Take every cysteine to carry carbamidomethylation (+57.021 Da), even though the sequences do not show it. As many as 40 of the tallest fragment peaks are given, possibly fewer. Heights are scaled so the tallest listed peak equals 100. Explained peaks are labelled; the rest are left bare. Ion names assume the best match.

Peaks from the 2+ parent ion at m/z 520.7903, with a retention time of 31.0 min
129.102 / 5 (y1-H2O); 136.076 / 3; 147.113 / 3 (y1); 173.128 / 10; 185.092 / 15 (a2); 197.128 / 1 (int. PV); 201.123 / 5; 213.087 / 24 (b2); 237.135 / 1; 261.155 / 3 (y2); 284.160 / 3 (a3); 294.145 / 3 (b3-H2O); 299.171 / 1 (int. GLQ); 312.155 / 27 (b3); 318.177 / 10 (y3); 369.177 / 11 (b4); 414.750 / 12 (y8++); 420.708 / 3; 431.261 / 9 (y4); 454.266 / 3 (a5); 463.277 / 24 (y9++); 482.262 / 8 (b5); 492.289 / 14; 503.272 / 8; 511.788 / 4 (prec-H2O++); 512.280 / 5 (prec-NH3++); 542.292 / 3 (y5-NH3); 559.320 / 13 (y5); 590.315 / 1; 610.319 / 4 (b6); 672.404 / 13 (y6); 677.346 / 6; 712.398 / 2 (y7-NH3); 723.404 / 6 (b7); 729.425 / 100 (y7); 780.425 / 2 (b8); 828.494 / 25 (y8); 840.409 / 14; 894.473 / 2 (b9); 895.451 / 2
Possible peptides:
  DPVGLQLGNK | almost certain
PTMs: none
Chemical formula: C45H77N13O15
Theoretical neutral mass: 1039.5662 Da
Mass error: -0.2 ppm
Order not shown by the fragments: none

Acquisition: Experimental condition: run type: standard. Tandem mass spectra were obtained by HCD. Origin: chemical peptide synthesis.